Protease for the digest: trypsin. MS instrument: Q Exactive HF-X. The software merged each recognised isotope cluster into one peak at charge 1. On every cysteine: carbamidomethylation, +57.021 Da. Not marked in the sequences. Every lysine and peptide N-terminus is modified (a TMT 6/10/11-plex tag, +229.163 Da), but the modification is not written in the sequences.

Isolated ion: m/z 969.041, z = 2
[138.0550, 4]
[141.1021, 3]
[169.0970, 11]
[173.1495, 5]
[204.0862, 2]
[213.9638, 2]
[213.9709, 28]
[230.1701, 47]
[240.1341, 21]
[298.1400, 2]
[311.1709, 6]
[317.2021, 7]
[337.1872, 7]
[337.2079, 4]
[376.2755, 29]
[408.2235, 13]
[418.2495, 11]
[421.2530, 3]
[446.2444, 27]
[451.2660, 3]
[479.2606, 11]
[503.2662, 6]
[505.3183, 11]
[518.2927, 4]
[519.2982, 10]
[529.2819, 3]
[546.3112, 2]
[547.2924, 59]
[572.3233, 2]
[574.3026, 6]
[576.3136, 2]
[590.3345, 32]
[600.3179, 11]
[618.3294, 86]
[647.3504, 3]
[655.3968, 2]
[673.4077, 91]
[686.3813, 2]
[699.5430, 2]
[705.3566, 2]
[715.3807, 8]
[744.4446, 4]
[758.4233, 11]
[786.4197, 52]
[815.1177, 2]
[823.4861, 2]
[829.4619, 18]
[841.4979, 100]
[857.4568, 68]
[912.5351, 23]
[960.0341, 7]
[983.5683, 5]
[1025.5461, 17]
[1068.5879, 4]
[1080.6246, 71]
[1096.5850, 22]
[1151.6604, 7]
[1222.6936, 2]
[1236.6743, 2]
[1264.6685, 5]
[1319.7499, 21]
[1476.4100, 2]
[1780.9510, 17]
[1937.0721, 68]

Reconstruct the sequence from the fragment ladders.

The 2+ precursor at m/z 969.041 corresponds to a neutral mass of 1936.067 Da.

From the C-terminus, the y series, with water plus one proton (19.018) as its origin:
y1 376.2755: +357.2577 = K(+229.16)
y2 505.3183: +129.0428 = E
y4 673.4077: +168.0894 = possibly A + P (order not shown)
y5 744.4446: +71.0369 = A
y6 841.4979: +97.0533 = P
y7 912.5351: +71.0372 = A
y8 983.5683: +71.0332 = A
y9 1080.6246: +97.0563 = P
y10 1151.6604: +71.0358 = A
y11 1222.6936: +71.0332 = A
y12 1319.7499: +97.0563 = P
From the last y ion up to MH+: 617.32 = residues left unassigned

b series from the N-terminal end, starting value H+ (1.007):
b1 317.2021: +316.1948 = S with the terminal +229.16
b2 446.2444: +129.0423 = E
b3 547.2924: +101.0480 = T
b4 618.3294: +71.0370 = A
b5 715.3807: +97.0513 = P
b6 786.4197: +71.0390 = A
b7 857.4568: +71.0371 = A
b9 1025.5461: +168.0893 = possibly A + P (order not shown)
b10 1096.5850: +71.0389 = A
b12 1264.6685: +168.0835 = possibly A + P (order not shown)

From these steps alone: SETAPAAPAAPA{168.0894}EK.

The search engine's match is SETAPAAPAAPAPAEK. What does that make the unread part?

168.0894 = PA (calculated 168.090)
Its calculated mass is 1936.067 Da, and the precursor gives 1936.067.

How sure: 0.99
Ion assignments: 141.10 int(AP-CO) | 169.10 int(AP) | 230.17 intact tag | 240.13 int(APA) | 298.14 int(PAE) | 311.17 int(APAA) | 317.20 b1 | 337.19 int(PAAP) | 376.28 y1 | 408.22 int(PAAPA) | 418.25 a2 | 446.24 b2 | 479.26 int(PAAPAA) | 505.32 y2 | 519.30 a3 | 529.28 b3-H2O | 547.29 b3 | 590.33 a4 | 600.32 b4-H2O | 618.33 b4 | 655.40 y4-H2O | 673.41 y4 | 715.38 b5 | 744.44 y5 | 758.42 a6 | 786.42 b6 | 823.49 y6-H2O | 829.46 a7 | 841.50 y6 | 857.46 b7 | 912.54 y7 | 960.03 precursor-H2O²⁺ | 983.57 y8 | 1025.55 b9 | 1068.59 a10 | 1080.62 y9 | 1096.59 b10 | 1151.66 y10 | 1222.69 y11 | 1236.67 a12 | 1264.67 b12 | 1319.75 y12 | 1937.07 precursor